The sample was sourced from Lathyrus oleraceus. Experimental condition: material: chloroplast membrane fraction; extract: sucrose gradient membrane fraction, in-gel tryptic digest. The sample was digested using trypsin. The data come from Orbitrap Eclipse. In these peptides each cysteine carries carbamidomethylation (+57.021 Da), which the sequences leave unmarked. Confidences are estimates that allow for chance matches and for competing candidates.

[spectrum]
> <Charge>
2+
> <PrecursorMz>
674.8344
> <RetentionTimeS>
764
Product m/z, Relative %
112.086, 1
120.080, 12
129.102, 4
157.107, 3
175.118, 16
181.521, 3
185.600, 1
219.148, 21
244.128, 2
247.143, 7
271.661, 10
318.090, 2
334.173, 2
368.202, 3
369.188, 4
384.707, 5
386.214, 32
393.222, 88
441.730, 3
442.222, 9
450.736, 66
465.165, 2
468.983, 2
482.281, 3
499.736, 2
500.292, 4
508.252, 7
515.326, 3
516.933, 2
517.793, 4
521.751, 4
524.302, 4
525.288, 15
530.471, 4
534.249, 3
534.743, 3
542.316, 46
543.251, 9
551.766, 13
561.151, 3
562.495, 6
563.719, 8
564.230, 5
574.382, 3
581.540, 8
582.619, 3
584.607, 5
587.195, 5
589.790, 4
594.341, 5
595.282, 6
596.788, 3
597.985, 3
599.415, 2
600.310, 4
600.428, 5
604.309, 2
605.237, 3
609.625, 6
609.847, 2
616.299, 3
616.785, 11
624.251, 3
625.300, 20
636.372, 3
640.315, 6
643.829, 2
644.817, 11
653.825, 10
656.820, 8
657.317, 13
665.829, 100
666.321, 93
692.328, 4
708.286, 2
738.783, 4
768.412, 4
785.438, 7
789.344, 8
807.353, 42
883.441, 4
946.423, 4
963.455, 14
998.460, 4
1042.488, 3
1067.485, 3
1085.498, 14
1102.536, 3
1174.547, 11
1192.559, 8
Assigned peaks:
112.086	R-NH3 immonium
120.080	F immonium
157.107	y1-H2O
175.118	y1
219.148	a2
244.128	internal DK
247.143	b2
334.173	b3
368.202	y3-H2O
369.188	y3-NH3
384.707	y6-NH3++
386.214	y3
393.222	y6++
441.730	y7-H2O++
442.222	y7-NH3++
450.736	y7++
465.165	internal FSDD
499.736	y8-NH3++
508.252	y8++
521.751	b9-H2O++
524.302	y4-H2O
525.288	y4-NH3
542.316	y4
543.251	y9-NH3++
551.766	y9++
564.230	b5
616.299	y10-H2O++
616.785	y10-NH3++
625.300	y10++
640.315	y5-NH3
665.829	parent-H2O++
666.321	parent-NH3++
692.328	b6
768.412	y6-NH3
785.438	y6
789.344	b7-H2O
807.353	b7
883.441	y7-NH3
946.423	b8-NH3
963.455	b8
998.460	y8-NH3
1042.488	b9-H2O
1085.498	y9-NH3
1174.547	b10
Best hit: VFSDDKDRPNR
Estimated probability: 99%
Not ruled out: none
Mods: none | Molecular formula: C56H89N19O20 | Calculated monoisotopic mass: 1347.6531 Da | Precursor mass error: +0.8 ppm | Share of listed intensity explained: 78% | Cleavages seen: 9 of 10 | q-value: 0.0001 | Source protein: DUF1995 domain-containing protein (KIW84_064050, A0A9D5A7L0) | Position in protein: 284-294 | Taxon: Pisum sativum | Order not fixed by the main ion series: P9-N10